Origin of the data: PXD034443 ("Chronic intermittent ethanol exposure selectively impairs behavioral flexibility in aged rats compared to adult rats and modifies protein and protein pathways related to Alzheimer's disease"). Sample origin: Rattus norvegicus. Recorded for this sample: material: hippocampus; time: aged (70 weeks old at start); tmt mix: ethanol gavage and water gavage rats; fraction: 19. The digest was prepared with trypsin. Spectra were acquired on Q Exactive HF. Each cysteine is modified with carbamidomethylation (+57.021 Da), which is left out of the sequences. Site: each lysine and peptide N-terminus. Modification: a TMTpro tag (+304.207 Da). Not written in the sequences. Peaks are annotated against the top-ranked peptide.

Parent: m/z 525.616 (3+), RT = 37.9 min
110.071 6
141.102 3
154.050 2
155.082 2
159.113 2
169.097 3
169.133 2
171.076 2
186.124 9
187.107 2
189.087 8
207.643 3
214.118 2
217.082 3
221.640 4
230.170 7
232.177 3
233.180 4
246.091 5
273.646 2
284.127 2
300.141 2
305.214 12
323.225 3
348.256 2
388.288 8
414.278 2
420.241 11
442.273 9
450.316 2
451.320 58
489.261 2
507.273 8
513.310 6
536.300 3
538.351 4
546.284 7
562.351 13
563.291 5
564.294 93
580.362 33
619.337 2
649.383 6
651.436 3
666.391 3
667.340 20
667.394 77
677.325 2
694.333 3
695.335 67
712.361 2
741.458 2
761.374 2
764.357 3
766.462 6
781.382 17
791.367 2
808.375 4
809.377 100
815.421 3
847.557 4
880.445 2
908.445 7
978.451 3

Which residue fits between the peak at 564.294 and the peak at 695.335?
A gap of 131.041 fits methionine (M), residue mass 131.040.

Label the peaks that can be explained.
y1 +K 451.320, y2 +E 580.362, y3 +S 667.394, y4 +V 766.462, b1 +D 420.241, b2 +S 507.273, b3 +G 564.294, b4 +M 695.335, b5 +N 809.377, b6 +V 908.445, y2-H2O 562.351, y3-H2O 649.383, b2-H2O 489.261, b3-H2O 546.284, b4-H2O 677.325, b5-H2O 791.367, b7-NH3 978.451, a3 536.300, a4 667.340, a5 781.382, int VS-CO 159.113, int VS-H2O 169.097, int NV-CO 186.124, int VS 187.107, int SE-CO 189.087, int NV 214.118, int SE 217.082, int MN 246.091, tag ion 305.214

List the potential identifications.
  DSGMNVSEK (99%)

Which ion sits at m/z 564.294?
The peak at m/z 564.294 is the ion b3, which here means the first 3 residues (DSG), charge 1+.